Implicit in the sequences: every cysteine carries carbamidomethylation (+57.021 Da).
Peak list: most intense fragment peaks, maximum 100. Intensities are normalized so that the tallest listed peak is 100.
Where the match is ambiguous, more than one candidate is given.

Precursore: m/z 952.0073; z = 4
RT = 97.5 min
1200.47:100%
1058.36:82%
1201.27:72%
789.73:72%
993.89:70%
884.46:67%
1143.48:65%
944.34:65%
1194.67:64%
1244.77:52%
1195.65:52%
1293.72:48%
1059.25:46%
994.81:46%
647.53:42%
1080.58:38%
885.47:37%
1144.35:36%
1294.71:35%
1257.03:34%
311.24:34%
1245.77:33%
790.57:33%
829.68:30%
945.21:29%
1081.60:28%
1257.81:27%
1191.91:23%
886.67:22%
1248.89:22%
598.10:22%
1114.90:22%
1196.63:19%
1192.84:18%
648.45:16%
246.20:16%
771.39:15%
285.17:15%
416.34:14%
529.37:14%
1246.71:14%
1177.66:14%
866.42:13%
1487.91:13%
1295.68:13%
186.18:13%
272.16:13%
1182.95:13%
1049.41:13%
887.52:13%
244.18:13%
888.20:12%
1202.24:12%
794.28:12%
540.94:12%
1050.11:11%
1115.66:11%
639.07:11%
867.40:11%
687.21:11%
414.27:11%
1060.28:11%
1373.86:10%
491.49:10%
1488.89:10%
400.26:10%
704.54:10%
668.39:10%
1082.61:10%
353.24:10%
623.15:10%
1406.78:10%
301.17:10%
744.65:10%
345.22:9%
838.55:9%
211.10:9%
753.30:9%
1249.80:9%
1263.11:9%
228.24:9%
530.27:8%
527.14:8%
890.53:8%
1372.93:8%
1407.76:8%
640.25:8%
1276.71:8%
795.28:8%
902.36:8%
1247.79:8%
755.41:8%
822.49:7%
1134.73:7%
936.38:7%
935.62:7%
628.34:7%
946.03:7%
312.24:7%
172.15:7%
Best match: LPFFYSEPVNVLNGLEVNDAVDKPQEFTIIAVVK
Est. probability: 98%
Mods: none
Monoisotopic mass: 3804.0026 Da
Explained intensity: 53%
Cleavages seen: 22 of 33
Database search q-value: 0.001
Fragment matches: b(2) (211.10), y(2)-H2O (228.24), y(2) (246.20), y(3) (345.22), y(4) (416.34), y(5) (529.37), y(11)^2 (623.15), b(11)^2 (647.53), b(5) (668.39), y(13)^2 (744.65), b(6) (755.41), y(15)^2 (829.68), b(7)-H2O (866.42), b(7) (884.46), b(7)+i (885.47), y(8) (890.53), y(17)^2 (944.34), y(18)^2 (993.89), y(19)^2 (1058.36), b(9) (1080.58), b(9)+i (1081.60), y(20)^2 (1114.90), y(21)^2 (1143.48), b(10) (1194.67), b(10)+i (1195.65), y(22)^2 (1200.47), y(11) (1244.77), y(11)+i (1245.77), y(23)^2 (1257.03), b(11)-NH3 (1276.71), b(11) (1293.72), b(11)+i (1294.71), y(12) (1372.93), b(12) (1406.78), b(12)+i (1407.76), y(13) (1487.91), y(13)+i (1488.89)

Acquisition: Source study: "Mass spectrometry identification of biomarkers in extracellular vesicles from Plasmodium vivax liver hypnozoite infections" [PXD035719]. Sample conditions: material: plasma extracellular vesicles. The proteins underwent trypsin digestion. Mass spectrometer Orbitrap Fusion Lumos, fragmentation HCD. Fragment m/z values are accurate only to about 0.5.